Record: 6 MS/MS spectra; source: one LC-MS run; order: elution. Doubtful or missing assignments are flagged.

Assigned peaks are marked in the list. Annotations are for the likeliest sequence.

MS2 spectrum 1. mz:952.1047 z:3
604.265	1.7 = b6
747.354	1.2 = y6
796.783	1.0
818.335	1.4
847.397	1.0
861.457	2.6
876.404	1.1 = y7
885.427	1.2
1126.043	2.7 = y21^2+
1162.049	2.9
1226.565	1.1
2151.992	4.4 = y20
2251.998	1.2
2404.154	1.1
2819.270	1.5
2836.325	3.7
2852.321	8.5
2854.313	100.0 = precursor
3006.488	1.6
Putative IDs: {"SQ(deam)TSQAVTGGHTQIQAGSHTETVEQDR": 0.25, "SQTSQ(deam)AVTGGHTQIQAGSHTETVEQDR": 0.20}

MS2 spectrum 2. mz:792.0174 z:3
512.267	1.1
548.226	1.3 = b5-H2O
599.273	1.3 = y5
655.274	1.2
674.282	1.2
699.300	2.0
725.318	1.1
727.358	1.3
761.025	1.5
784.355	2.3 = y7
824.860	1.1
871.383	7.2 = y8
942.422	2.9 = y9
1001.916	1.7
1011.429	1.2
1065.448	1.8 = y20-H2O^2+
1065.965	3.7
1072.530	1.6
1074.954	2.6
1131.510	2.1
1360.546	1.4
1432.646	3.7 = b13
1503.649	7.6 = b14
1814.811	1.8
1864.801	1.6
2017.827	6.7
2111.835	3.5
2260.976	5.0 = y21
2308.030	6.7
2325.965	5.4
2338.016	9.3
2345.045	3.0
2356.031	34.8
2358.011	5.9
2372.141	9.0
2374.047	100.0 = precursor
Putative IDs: {"LLEGEDAHLSSQQASGQSYSSR, carrying an aluminium ion in place of three protons (+23.958 Da) at an undetermined site": 0.40}

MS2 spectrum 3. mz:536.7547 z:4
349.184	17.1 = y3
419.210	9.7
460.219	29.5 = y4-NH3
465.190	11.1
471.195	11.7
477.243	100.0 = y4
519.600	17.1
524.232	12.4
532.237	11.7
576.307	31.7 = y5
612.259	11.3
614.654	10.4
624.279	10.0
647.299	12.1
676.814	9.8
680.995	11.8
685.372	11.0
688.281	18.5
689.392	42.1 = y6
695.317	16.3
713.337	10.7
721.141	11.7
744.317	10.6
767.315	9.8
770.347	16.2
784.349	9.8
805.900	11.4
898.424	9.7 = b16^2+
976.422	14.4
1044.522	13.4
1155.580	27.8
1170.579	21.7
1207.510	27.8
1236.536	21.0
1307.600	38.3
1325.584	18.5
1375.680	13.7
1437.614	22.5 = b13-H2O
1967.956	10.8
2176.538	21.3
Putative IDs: {"TEELNKEVASNSELVQSSR plus an aluminium ion in place of three protons (+23.958 Da), site not determined": 0.40}

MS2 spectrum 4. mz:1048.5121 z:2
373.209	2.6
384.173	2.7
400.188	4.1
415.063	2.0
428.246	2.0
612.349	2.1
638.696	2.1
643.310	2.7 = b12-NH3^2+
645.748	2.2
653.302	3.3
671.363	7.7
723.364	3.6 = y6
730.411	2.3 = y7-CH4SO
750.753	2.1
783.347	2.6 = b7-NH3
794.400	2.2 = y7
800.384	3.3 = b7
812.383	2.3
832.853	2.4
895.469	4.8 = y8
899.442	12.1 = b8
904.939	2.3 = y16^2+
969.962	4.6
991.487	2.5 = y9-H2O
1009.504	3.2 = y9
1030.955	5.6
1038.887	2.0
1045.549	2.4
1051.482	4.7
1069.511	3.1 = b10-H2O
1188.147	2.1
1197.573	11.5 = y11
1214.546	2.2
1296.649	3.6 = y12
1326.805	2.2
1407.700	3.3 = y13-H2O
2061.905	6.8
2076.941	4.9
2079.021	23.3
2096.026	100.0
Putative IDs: {"SAELNK(fo)EVSTNTAM(ox)IQTSK": 0.35}

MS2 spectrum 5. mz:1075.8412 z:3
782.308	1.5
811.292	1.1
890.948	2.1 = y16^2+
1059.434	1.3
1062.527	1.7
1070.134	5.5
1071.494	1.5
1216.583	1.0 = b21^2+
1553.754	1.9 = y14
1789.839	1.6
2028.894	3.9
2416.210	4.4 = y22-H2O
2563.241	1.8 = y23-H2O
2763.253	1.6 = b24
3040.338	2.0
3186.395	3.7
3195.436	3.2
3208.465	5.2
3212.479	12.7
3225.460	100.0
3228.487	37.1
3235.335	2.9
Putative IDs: {"DAE(me)EWFHTKSAELNKEVSTNTAM(ox)IQTSK": 0.10, "DAEE(me)WFHTKSAELNKEVSTNTAM(ox)IQTSK": 0.10, "D(me)AEEWFHTKSAELNKEVSTNTAM(ox)IQTSK": 0.05, "DAEEWFHTKSAE(me)LNKEVSTNTAM(ox)IQTSK": 0.05}

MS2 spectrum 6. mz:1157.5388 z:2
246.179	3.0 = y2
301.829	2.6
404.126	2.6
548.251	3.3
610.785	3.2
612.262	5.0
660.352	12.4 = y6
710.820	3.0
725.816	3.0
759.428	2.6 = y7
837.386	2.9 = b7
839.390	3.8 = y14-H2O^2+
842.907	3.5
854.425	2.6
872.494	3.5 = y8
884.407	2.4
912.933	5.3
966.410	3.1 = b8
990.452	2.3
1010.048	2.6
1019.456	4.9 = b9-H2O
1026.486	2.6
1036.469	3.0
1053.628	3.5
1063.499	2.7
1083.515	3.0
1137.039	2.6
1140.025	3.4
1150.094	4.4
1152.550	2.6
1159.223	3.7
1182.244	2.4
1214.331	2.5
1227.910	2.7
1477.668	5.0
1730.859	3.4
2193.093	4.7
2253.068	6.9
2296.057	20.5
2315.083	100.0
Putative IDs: {"ATFLDAW(diox)EAM(ox)EELVDEGLVK": 0.35}

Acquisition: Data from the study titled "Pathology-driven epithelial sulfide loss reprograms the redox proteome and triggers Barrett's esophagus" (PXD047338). Origin (species): Homo sapiens. The study examines protein persulfidation and total proteome changes in esophageal epithelium across healthy squamous, reflux-exposed (GERD) and metaplastic (Barrett's esophagus) tissue from patients. Experimental models altering hydrogen sulfide levels are also used. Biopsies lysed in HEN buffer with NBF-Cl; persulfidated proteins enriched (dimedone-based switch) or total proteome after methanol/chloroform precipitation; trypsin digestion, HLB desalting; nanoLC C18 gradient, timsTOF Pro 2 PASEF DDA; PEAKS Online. Recorded for this sample: material: esophageal biopsy. Cleavage enzyme: trypsin. The spectra were recorded on timsTOF Pro 2.